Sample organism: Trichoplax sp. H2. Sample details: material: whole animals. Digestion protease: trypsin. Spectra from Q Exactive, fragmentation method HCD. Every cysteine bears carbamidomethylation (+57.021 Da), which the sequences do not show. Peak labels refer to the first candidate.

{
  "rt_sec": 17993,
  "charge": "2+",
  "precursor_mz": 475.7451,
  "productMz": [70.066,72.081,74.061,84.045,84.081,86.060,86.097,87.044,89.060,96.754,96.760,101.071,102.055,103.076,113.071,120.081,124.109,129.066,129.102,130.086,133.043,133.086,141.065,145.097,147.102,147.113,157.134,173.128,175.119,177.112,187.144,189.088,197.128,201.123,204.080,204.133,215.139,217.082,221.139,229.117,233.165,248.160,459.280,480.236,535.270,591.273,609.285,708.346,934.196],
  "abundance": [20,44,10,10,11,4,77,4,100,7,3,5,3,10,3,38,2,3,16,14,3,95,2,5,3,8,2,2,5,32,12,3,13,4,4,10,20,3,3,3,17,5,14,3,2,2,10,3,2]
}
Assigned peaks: Imm-L/I 86.10; Imm-V 72.08; Imm-F 120.08; a2+ 215.14; y1-H2O+ 129.10; y1-NH3+ 130.09; Imm-K-NH3 84.08; y2+ 204.13; y5+ 609.29; Imm-E-H2O 84.05; y1+ 147.11; y6+ 708.35; a1+ 102.06; y4+ 480.24; y5-H2O+ 591.27
Plausible peptides:
* EIVEEFGK (confidence 90%)
Theoretical neutral mass: 949.4757 Da | Protein match: Choline/carnitine acyltransferase domain-containing protein (TRIADDRAFT_21352, B3RPE6) | Residues: 45-52 | Measured neutral mass: 949.476 Da | Order not fixed by the main ion series: E1-I2, E5-F6